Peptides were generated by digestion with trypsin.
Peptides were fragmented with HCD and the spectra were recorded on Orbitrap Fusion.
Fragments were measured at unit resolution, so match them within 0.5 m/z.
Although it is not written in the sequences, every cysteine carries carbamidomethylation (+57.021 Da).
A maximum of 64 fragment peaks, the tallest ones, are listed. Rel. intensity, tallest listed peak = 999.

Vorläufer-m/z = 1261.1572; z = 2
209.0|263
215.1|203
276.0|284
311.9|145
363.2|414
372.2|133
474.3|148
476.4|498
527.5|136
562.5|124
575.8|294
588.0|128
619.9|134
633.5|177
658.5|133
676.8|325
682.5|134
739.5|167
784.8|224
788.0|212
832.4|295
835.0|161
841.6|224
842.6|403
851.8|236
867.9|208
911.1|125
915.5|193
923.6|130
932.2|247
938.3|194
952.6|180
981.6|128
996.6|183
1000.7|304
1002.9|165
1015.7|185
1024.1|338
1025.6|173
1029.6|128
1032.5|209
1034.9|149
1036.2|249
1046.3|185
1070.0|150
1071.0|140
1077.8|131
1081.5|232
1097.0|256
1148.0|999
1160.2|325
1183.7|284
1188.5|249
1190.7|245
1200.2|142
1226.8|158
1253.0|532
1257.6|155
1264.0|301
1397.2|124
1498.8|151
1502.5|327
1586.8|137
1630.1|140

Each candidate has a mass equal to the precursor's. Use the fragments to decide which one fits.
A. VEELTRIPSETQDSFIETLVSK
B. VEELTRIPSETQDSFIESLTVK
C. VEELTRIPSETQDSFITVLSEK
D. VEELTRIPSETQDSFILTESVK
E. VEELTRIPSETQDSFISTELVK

The answer is C. Matched ions (b and y): 8 for A, 8 for B, 12 for C, 8 for D and 8 for E.

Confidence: 0.99
Identified fragments: 363.2 y3, 476.4 y4, 658.5 y6-H2O, 676.8 y6, 841.6 b7, 923.6 b16++, 1025.6 b9, 1498.8 b13